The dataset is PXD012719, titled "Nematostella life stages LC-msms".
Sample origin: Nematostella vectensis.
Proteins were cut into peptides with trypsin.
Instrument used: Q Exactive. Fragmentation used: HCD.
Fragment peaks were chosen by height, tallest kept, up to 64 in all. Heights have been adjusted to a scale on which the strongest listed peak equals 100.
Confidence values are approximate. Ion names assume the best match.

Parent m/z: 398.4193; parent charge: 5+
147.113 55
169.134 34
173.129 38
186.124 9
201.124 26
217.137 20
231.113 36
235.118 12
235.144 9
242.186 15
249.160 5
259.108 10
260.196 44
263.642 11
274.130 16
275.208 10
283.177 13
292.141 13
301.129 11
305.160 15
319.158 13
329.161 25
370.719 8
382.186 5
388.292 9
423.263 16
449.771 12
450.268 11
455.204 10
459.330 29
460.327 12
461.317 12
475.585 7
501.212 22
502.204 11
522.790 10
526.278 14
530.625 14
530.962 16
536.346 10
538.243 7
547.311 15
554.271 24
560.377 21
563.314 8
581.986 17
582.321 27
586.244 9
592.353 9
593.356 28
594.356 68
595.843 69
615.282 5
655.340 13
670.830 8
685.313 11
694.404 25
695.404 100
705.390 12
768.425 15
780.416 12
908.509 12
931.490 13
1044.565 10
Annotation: 147.113 = y(1), 260.196 = y(2), 423.263 = y(3), 536.346 = y(4), 780.416 = y(6), 908.509 = y(7), 547.311 = y(9)^2, 595.843 = y(10)^2, 530.625 = y(13)^3, 581.986 = y(15)^3, 242.186 = y(2)-H2O, 217.137 = a(2), 283.177 = internal PGK, 292.141 = internal GPH, 455.204 = internal GPHY, 655.340 = internal PGKKED, 530.962 = y(13)^3 iso1, 582.321 = y(15)^3 iso1
Call: IMGPHYVPGKKEDLYLK
Confidence in the match: 0.99
Elemental formula: C93H146N22O24S; Theoretical neutral mass: 1987.0601 Da; Error: +0.0 ppm; Share of listed intensity explained: 32%; Protein match: Tr-type G domain-containing protein (NEMVEDRAFT_v1g162182, A7RSB9); Position in protein: 401-417; Precursor neutral mass: 1987.060 Da; Residues whose order the peaks leave open: I1-M2, G3-P4, H5-V7, G9-K10, E12-D13